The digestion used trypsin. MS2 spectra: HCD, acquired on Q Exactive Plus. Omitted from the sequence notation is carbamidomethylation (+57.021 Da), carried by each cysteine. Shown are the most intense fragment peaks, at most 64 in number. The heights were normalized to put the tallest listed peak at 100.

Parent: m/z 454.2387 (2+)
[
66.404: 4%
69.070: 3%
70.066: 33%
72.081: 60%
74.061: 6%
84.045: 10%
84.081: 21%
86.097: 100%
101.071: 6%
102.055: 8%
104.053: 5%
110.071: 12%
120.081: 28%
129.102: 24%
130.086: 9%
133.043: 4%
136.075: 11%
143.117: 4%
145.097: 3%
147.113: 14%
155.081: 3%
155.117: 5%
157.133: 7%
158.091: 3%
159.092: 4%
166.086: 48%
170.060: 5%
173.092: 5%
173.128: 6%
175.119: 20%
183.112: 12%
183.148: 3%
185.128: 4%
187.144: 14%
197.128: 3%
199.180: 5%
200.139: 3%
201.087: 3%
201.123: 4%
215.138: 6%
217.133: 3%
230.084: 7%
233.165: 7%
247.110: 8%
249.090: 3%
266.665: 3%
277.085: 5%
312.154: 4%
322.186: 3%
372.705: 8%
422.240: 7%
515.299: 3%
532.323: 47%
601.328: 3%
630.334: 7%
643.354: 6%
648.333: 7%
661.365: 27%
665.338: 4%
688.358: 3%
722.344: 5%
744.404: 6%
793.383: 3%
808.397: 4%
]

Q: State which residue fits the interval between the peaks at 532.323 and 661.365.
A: The peaks are 129.042 apart, matching glutamate (E) with residue mass 129.043.

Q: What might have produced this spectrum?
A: VM[Oxidation]EPLFR (prob. 99%)

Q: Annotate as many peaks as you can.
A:
mz,ion
175.119,y(1)
322.186,y(2)
532.323,y(4)
266.665,y(4) 2+
661.365,y(5)
808.397,y(6)
247.110,b(2)
158.091,y(1)-NH3
515.299,y(4)-NH3
643.354,y(5)-H2O
744.404,y(6)-CH4SO
183.112,b(2)-CH4SO
312.154,b(3)-CH4SO
422.240,p-CH4SO 2+
249.090,int(M[Oxidation]E-CO)
277.085,int(M[Oxidation]E)
70.066,immonium P
72.081,immonium V
84.045,immonium E-H2O
86.097,immonium L/I
102.055,immonium E
104.053,immonium M
120.081,immonium F

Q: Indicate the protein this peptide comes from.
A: Serine/threonine-protein phosphatase 2A 56 kDa regulatory subunit (Ppp2r5d, Q7TNL5), residues 392 to 398.

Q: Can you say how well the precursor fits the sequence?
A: The deviation from the calculated m/z of 454.2389 is -0.5 ppm.